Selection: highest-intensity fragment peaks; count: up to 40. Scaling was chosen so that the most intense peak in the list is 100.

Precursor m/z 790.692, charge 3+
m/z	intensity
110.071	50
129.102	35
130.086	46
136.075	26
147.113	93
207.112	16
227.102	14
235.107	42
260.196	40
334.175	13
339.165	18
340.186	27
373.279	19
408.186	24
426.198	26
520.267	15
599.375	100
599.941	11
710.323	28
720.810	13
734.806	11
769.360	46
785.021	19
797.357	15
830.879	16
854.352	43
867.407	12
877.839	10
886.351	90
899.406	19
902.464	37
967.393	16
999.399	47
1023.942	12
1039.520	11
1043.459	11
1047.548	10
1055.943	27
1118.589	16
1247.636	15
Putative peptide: (-17.03)-QLNSFHSVM(+15.99)C(+57.02)QHGMDPELIK
Posterior probability: 0.99
Formula: C101H156N28O32S3 | Theoretical neutral mass: 2369.0603 Da | Explained intensity: 85% | Bond coverage: 12 of 19 | From protein: Unconventional myosin-Va (Myo5a, Q99104) | Protein positions: 1665-1684 | Organism: Mus musculus
Fragment assignments: 110.071 [H immonium], 129.102 [y1-18], 130.086 [y1-17], 147.113 [y1], 207.112 [b2-18], 227.102 [int PE], 235.107 [int SF], 260.196 [y2], 339.165 [b3], 340.186 [int PEL], 373.279 [y3], 408.186 [b4-18], 426.198 [b4], 520.267 [y9^2], 599.375 [y5], 710.323 [b6], 734.806 [b12^2], 769.360 [a7], 785.021 [precursor-17^3], 797.357 [b7], 830.879 [y14^2], 867.407 [y15-64^2], 877.839 [b15-17^2], 886.351 [b15^2], 899.406 [y15^2], 902.464 [y8], 999.399 [b17^2], 1039.520 [y9], 1043.459 [b9], 1055.943 [b18^2]

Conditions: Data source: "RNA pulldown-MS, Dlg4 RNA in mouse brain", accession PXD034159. Sample: Mus musculus. Sample details: material: brain lysate; extract: RNA pulldown eluate (biotin elution). Enzyme used for proteolysis: trypsin. Measured on Q Exactive HF.